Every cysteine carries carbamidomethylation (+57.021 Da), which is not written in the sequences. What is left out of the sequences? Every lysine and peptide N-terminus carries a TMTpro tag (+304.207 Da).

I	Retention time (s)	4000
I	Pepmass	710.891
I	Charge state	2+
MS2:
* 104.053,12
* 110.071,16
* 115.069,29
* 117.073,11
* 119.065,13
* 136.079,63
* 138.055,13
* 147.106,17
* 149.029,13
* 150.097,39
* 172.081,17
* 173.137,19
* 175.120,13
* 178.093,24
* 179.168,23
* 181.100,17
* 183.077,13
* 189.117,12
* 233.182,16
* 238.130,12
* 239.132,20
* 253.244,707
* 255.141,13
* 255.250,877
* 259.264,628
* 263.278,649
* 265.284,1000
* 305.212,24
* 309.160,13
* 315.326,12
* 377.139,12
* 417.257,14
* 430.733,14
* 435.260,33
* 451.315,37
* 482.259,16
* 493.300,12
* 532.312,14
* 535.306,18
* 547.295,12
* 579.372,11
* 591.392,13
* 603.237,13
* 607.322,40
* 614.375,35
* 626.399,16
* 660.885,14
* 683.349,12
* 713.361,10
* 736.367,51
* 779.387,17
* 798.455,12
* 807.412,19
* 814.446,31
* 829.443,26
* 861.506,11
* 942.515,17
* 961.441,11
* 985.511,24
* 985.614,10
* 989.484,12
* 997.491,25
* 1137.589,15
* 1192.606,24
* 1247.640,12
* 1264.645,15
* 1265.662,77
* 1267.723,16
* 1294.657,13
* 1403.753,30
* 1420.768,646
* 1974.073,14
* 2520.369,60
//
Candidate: MGNEAYK, 55%
Observed mass: 1419.767 Da
What each peak is: 104.05 -> imm. M; 305.21 -> whole tag; 451.32 -> y(1); 607.32 -> b(3); 614.38 -> y(2); 736.37 -> b(4); 807.41 -> b(5); 985.51 -> y(6); 1420.77 -> prec

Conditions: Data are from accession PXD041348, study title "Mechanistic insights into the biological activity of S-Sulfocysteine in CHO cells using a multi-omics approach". Species: Cricetulus griseus. The study examines how S-sulfocysteine, a cysteine derivative used in feeds, is taken up and metabolized by antibody-producing CHO-K1 GS cells during a fed-batch process. Cells fed cysteine or S-sulfocysteine were sampled over culture days for metabolomics and TMT-based proteomics. These runs are high-pH fractions of one TMT-multiplexed day-10 proteome sample. Protease: trypsin. Spectra were acquired on timsTOF Pro.